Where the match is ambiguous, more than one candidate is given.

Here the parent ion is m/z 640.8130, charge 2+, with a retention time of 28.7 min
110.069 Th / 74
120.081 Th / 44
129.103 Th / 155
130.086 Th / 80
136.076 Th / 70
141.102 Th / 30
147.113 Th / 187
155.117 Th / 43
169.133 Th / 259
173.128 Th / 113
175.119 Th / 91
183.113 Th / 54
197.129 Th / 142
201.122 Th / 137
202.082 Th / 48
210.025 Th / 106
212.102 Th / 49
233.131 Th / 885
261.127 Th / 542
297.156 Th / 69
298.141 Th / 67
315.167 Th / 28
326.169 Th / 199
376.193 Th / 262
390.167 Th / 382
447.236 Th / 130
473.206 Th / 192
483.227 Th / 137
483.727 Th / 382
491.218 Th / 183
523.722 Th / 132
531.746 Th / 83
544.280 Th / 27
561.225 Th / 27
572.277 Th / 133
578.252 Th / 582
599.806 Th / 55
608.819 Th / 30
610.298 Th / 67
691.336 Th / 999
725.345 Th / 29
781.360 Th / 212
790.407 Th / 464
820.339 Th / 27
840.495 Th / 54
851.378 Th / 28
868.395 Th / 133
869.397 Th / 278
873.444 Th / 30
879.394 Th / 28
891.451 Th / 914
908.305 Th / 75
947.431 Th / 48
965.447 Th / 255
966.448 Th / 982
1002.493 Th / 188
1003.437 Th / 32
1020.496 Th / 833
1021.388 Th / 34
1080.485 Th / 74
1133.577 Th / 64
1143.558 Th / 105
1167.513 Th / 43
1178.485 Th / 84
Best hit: M[+15.9949]LETVISDNSR
Estimated confidence: 99%
Explained intensity: 59%; Cleavages seen: 9 of 10; Organism: Sordaria macrospora
Ions assigned:
110.069 Th / 74 = unassigned
120.081 Th / 44 = unassigned
129.103 Th / 155 = unassigned
130.086 Th / 80 = unassigned
136.076 Th / 70 = unassigned
141.102 Th / 30 = unassigned
147.113 Th / 187 = unassigned
155.117 Th / 43 = unassigned
169.133 Th / 259 = unassigned
173.128 Th / 113 = internal TV-CO
175.119 Th / 91 = y1
183.113 Th / 54 = internal TV-H2O
197.129 Th / 142 = b2-CH4SO
201.122 Th / 137 = internal TV
202.082 Th / 48 = internal NS
210.025 Th / 106 = unassigned
212.102 Th / 49 = unassigned
233.131 Th / 885 = a2
261.127 Th / 542 = b2
297.156 Th / 69 = unassigned
298.141 Th / 67 = unassigned
315.167 Th / 28 = unassigned
326.169 Th / 199 = b3-CH4SO
376.193 Th / 262 = y3
390.167 Th / 382 = b3
447.236 Th / 130 = unassigned
473.206 Th / 192 = b4-H2O
483.227 Th / 137 = unassigned
483.727 Th / 382 = unassigned
491.218 Th / 183 = b4
523.722 Th / 132 = unassigned
531.746 Th / 83 = unassigned
544.280 Th / 27 = unassigned
561.225 Th / 27 = y5-NH3
572.277 Th / 133 = b5-H2O
578.252 Th / 582 = y5
599.806 Th / 55 = unassigned
608.819 Th / 30 = unassigned
610.298 Th / 67 = unassigned
691.336 Th / 999 = y6
725.345 Th / 29 = unassigned
781.360 Th / 212 = unassigned
790.407 Th / 464 = b7
820.339 Th / 27 = unassigned
840.495 Th / 54 = unassigned
851.378 Th / 28 = unassigned
868.395 Th / 133 = unassigned
869.397 Th / 278 = unassigned
873.444 Th / 30 = y8-H2O
879.394 Th / 28 = unassigned
891.451 Th / 914 = y8
908.305 Th / 75 = unassigned
947.431 Th / 48 = unassigned
965.447 Th / 255 = unassigned
966.448 Th / 982 = unassigned
1002.493 Th / 188 = unassigned
1003.437 Th / 32 = unassigned
1020.496 Th / 833 = y9
1021.388 Th / 34 = unassigned
1080.485 Th / 74 = unassigned
1133.577 Th / 64 = y10
1143.558 Th / 105 = unassigned
1167.513 Th / 43 = unassigned
1178.485 Th / 84 = unassigned

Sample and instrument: The sample under study is from Sordaria macrospora. The sample: strain: R19027 (wild type); genotype: wild type; genome: PRJNA391581; material: mycelium; time: 7 days; medium: BMM liquid medium; method: trypsin digestion, pH 8. For digestion, trypsin was used.